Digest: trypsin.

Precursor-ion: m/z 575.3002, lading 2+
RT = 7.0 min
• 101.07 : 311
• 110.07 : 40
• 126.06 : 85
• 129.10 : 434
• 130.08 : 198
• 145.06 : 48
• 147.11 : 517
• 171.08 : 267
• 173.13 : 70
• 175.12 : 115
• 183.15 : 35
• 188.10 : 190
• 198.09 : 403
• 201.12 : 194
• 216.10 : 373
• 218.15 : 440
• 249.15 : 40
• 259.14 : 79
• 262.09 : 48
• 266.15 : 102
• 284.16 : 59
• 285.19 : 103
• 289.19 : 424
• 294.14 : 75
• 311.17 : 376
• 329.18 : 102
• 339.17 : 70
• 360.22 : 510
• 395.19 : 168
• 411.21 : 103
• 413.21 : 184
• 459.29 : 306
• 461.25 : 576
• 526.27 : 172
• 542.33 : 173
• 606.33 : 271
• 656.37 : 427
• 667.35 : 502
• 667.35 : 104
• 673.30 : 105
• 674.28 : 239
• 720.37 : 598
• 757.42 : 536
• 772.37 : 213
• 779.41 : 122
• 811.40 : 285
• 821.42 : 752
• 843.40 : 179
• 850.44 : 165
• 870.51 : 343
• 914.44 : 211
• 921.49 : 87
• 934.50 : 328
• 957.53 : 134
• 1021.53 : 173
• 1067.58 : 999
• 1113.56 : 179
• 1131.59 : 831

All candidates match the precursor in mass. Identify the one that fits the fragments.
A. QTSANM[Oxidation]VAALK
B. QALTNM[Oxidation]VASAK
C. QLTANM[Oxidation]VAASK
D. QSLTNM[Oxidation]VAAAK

Answer D: QSLTNM[Oxidation]VAAAK. Matched ions (b and y): 2 for A, 3 for B, 2 for C and 13 for D.

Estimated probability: 0.99
Peak labels: y1 = 147.11, y2 = 218.15, y3 = 289.19, y4 = 360.22, y5 = 459.29, y6 = 606.33, y7 = 720.37, y8 = 821.42, y8^2 = 411.21, y9 = 934.50, y10 = 1021.53, b2 = 216.10, b3 = 329.18, y6-64 = 542.33, y8-64 = 757.42, y9-64 = 870.51, y10-64 = 957.53, b2-18 = 198.09, b3-18 = 311.17, b4-17 = 413.21, b5-18 = 526.27, b6-18 = 673.30, b6-17 = 674.28, b7-18 = 772.37, b8-18 = 843.40, b9-18 = 914.44, a1 = 101.07, a2 = 188.10, internal NM[Oxidation] = 262.09